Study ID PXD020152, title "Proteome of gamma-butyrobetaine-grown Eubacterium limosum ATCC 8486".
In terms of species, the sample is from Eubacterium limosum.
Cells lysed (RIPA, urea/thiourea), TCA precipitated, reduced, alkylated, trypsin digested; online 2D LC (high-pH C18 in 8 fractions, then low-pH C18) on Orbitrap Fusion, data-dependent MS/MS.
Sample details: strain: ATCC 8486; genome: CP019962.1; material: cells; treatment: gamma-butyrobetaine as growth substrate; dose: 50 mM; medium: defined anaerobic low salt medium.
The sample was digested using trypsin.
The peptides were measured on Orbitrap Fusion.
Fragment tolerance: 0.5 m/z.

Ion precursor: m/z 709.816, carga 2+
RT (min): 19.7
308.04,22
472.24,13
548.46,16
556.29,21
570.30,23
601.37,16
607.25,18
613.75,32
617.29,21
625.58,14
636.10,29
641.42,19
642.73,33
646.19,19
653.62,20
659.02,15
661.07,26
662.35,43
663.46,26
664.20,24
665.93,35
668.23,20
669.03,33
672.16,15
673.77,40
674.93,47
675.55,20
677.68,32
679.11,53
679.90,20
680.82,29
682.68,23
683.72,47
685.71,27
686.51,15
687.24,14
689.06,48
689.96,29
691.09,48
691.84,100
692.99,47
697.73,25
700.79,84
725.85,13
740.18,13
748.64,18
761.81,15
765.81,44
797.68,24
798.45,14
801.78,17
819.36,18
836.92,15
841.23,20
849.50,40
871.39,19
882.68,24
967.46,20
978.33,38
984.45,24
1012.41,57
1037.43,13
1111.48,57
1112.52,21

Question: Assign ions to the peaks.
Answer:
m/z 548.46: y4
m/z 849.50: y6 +WD
m/z 1012.41: y7 +Y
m/z 1111.48: y8 +V
m/z 556.29: y8++
m/z 308.04: b2 +FC[Carbamidomethyl]
m/z 570.30: b4 +VY
m/z 871.39: b6 +WD
m/z 984.45: b7 +I
m/z 700.79: precursor-H2O++
m/z 1112.52: y8 13C

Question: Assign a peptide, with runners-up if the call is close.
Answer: {"FC[Carbamidomethyl]VYWDIEMR": "confident, 99%"}

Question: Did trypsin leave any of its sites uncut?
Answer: No missed sites.

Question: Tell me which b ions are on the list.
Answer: b2, b4, b6 and b7.

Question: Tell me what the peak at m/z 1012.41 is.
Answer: The signal at m/z 1012.41 is annotated y7: the last 7 residues (YWDIEMR), charge 1+.